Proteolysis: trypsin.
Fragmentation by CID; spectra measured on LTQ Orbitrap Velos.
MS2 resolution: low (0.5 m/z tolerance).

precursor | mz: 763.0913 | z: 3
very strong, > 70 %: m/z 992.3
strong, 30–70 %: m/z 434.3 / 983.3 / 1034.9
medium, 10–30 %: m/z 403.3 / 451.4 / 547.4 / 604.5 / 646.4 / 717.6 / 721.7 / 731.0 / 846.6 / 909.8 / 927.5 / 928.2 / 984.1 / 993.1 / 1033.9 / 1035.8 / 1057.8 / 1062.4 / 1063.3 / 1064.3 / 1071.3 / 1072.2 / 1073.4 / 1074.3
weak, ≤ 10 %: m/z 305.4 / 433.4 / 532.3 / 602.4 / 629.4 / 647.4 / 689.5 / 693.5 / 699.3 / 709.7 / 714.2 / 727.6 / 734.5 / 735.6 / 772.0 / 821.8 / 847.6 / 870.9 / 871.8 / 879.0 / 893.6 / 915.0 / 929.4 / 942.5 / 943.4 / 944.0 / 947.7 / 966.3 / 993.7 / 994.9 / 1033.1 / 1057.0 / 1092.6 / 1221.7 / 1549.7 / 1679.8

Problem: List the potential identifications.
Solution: (itraq8)-ELGLETYK(itraq8)VNEVER, almost certain, 99%

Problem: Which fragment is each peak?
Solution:
403.3  y3
434.3  b1
532.3  y4
547.4  b2
604.5  b3
629.4  y5-17
646.4  y5
647.4  y5 isotope
689.5  a4
717.6  b4
721.7  y9^2+
772.0  b8^2+
821.8  b9^2+
846.6  b5
847.6  b5 isotope
870.9  y12^2+
927.5  y13^2+
943.4  b11^2+
947.7  b6
992.3  b12^2+
1092.6  b7-18

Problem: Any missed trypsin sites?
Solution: Total missed: 1 (after K8).